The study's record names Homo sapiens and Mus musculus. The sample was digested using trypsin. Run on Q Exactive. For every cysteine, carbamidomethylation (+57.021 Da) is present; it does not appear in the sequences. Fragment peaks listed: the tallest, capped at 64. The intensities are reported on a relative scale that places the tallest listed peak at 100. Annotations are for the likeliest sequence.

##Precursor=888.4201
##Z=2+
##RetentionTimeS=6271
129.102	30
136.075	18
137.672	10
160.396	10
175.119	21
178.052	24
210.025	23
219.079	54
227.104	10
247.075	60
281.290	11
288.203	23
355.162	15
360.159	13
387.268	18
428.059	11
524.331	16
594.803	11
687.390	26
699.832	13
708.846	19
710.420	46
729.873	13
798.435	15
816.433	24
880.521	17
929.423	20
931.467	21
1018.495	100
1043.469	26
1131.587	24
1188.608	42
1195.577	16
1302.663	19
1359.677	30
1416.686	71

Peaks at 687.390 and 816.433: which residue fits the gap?
Between the peaks lies a gap of 129.043, matching glutamate (E), for which the residue mass is 129.043.

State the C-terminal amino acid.
Residue: arginine (R).

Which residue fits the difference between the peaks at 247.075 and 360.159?
A difference of 113.084 is observed; it matches leucine or isoleucine (L/I), residue mass 113.084.

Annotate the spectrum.
136.075 (imm(Y)); 175.119 (y1); 219.079 (a2); 247.075 (b2); 288.203 (y2); 360.159 (b3); 387.268 (y3); 524.331 (y4); 594.803 (y10(2+)); 687.390 (y5); 699.832 (y13-18(2+)); 708.846 (y13(2+)); 798.435 (y6-18); 816.433 (y6); 931.467 (y7); 1018.495 (y8); 1131.587 (y9); 1188.608 (y10); 1302.663 (y11); 1359.677 (y12); 1416.686 (y13)

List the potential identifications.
{"DMLGGNGISDEYHVIR": 0.99}

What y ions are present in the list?
y1, y2, y3, y4, y5, y6, y7, y8, y9, y10, y11, y12 and y13.